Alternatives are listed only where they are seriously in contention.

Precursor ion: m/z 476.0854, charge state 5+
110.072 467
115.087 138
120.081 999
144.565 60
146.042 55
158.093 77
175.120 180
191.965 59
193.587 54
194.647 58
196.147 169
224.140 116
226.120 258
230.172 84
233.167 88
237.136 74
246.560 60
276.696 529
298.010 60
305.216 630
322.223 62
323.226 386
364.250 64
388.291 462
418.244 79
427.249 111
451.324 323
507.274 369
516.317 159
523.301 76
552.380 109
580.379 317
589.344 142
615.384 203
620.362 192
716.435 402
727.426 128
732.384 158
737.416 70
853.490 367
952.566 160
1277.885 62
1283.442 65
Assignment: [TMTpro]-K[TMTpro]FLSDPQVHTVLVER
Est. probability: 0.99
Mods: a TMTpro tag on the N-terminus and a TMTpro tag on K1
Molecular formula: C96[13C]14H180N24[15N]4O29
Precursor mass error: +3.5 ppm
Residues whose order the peaks leave open: K1-D5, P6-Q7, L12-E14
Peak labels: 175.120: y1 +R | 516.317: y4 +LVE | 615.384: y5 +V | 716.435: y6 +T | 853.490: y7 +H | 427.249: y7++ | 952.566: y8 +V | 589.344: y10++ +PQ | 158.093: y1-NH3 | 418.244: y7-H2O++ | 110.072: H immonium | 120.081: F immonium | 305.216: whole tag

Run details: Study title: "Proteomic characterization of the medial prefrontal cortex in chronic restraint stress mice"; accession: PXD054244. The sample comes from Mus musculus. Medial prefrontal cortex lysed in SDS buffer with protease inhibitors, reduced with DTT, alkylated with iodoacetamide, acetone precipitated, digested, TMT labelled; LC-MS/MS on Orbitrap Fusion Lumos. The sample: material: medial prefrontal cortex. Proteins were proteolysed with trypsin. Acquisition instrument: Orbitrap Fusion Lumos.